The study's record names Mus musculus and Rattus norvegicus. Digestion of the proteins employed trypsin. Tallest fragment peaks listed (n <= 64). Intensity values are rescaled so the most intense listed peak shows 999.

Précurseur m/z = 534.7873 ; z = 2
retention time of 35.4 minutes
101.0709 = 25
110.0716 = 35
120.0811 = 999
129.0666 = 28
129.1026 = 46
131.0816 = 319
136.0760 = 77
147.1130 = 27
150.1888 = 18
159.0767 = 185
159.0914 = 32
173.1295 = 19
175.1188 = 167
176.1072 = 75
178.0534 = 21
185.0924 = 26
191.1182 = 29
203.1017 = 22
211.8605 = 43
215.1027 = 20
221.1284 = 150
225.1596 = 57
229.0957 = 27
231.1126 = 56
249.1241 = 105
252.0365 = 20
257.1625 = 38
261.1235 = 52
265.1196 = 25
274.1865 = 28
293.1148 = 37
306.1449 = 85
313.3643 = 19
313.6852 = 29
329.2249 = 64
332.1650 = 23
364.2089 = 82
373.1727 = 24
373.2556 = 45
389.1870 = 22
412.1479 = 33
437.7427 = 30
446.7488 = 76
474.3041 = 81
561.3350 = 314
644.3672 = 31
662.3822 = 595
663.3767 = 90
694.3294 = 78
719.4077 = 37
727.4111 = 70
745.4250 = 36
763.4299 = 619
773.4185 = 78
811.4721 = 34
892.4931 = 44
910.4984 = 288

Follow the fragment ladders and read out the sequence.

Precursor record: m/z 534.7873 | charge 2+ | neutral mass 1067.560 Da.

y series, C-terminal end first, starting from the mass of water plus a proton (19.018):
y1 175.1188: +156.1010 = R
y2 274.1865: +99.0677 = V
y3 373.2556: +99.0691 = V
y4 474.3041: +101.0485 = T
y5 561.3350: +87.0309 = S
y6 662.3822: +101.0472 = T
y7 763.4299: +101.0477 = T
y8 910.4984: +147.0685 = F
From the last y ion up to MH+: 158.07 = perhaps A + S, or G + T (order unknown)

From a start of one proton (1.007), the b ions read from the N-terminal end:
b2 159.0767: +158.0694 = perhaps A + S, or G + T (order unknown)
b3 306.1449: +147.0682 = F

Together the steps give <158.0694>FTTSTVVR, with each open stretch written as its mass.

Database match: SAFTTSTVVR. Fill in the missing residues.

SA accounts for the 158.0694 gap (calc. 158.069).
Peptide mass: 1067.561 Da (calculated).

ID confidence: confident
Peak labels: 120.0811 immonium F, 763.4299 y_7+, 662.3822 y_6+, 131.0816 a_2+, 561.3350 y_5+, 910.4984 y_8+, 159.0767 b_2+, 175.1188 y_1+, 221.1284 internal-FT-CO, 249.1241 internal-FT, 306.1449 b_3+, 474.3041 y_4+, 446.7488 y_8-H2O++, 231.1126 internal-FT-H2O, 373.2556 y_3+, 892.4931 y_8-H2O+, 257.1625 y_2-NH3+, 745.4250 y_7-H2O+, 644.3672 y_6-H2O+, 274.1865 y_2+, 185.0924 internal-TT-H2O, 203.1017 internal-TT